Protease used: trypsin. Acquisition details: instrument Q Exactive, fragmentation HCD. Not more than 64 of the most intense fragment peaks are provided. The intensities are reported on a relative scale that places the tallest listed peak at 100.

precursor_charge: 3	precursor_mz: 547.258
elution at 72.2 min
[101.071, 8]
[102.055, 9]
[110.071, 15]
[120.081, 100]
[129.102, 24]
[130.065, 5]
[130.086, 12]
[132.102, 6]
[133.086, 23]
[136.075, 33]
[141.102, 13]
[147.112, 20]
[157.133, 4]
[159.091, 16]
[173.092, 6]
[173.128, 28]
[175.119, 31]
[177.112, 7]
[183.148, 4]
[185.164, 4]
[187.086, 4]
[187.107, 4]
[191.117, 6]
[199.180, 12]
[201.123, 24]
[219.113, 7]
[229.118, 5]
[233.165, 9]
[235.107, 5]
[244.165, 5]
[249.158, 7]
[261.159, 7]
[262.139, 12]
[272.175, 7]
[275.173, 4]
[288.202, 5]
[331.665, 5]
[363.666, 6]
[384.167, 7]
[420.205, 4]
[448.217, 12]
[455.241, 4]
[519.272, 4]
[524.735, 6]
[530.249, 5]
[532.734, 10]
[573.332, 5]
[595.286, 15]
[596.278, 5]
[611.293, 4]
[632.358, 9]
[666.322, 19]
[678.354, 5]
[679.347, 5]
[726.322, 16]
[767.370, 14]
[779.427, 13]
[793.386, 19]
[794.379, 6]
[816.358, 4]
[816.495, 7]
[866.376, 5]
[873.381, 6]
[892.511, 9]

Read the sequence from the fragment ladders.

Taking the precursor at m/z 547.258 with its charge of 3+, we get a neutral mass of 1638.752 Da.

We read the y series from the C-terminus, starting from water plus a proton (19.018):
y1 147.112: +128.094 = K
y2 262.139: +115.027 = D
y3 448.217: +186.078 = W
y4 595.286: +147.069 = F
y5 666.322: +71.036 = A
y6 767.370: +101.048 = T
Interval from the last y ion to the full peptide (MH+): 872.39 = a gap of unknown composition

b ions, from the N-terminus, starting at a proton (1.007):
b 384.167: +383.160 = a gap of unknown composition
b 611.293: +227.126 = a gap that fits A + R, or L/I + N, or Q + V (order open)
b 726.322: +115.029 = D
b 873.381: +147.059 = F

From these steps alone: <gap 383.160><gap 227.126>DFTAFWDK.

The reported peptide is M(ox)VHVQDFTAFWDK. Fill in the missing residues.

383.160: M(ox)VH, 383.163 by calculation
227.126: VQ, 227.127 by calculation
Peptide mass: 1638.750 Da (calculated).

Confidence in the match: 99%
Peak identities: 101.071 (imm(Q)) | 110.071 (imm(H)) | 120.081 (imm(F)) | 129.102 (y1-18) | 130.086 (y1-17) | 147.112 (y1) | 159.091 (imm(W)) | 219.113 (a2) | 262.139 (y2) | 363.666 (b6^2) | 384.167 (b3) | 448.217 (y3) | 595.286 (y4) | 611.293 (b5) | 666.322 (y5) | 726.322 (b6) | 767.370 (y6) | 873.381 (b7)